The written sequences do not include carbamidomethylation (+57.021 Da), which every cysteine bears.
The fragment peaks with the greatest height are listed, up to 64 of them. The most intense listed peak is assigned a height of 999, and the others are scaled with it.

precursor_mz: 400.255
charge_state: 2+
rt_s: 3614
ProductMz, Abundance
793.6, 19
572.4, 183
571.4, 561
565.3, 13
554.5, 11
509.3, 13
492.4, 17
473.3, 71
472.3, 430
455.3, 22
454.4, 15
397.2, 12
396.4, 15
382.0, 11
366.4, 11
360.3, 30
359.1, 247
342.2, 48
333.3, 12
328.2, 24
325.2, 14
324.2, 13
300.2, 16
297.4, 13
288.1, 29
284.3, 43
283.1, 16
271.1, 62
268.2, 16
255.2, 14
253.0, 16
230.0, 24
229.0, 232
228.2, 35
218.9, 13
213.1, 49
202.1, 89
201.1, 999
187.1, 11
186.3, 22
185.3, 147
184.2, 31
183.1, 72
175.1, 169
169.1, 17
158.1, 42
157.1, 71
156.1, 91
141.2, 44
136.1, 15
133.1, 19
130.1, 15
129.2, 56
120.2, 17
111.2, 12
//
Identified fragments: 175.1: y1 +R; 288.1: y2 +L; 359.1: y3 +A; 472.3: y4 +I; 571.4: y5 +V; 229.0: b2 +DI; 328.2: b3 +V; 271.1: y2-NH3; 342.2: y3-NH3; 455.3: y4-NH3; 201.1: a2; 360.3: y3 isotope; 473.3: y4 isotope; 572.4: y5 isotope
Candidate sequences: {"DIVIALR": 0.98}
Intensity explained: 72%; Bond coverage: 5 of 6; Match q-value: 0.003; From protein: Ketol-acid reductoisomerase (NADP(+)) (ilvC, A9VZF3); Protein positions: 42-48; Order not shown by the fragments: D1-I2

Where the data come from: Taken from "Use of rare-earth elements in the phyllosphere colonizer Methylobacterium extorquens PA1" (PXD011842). In terms of species, the sample is from Methylorubrum extorquens PA1. Digestion enzyme: trypsin. Instrument: Orbitrap Fusion, HCD. The fragment scans are low resolution (about ±0.5 m/z).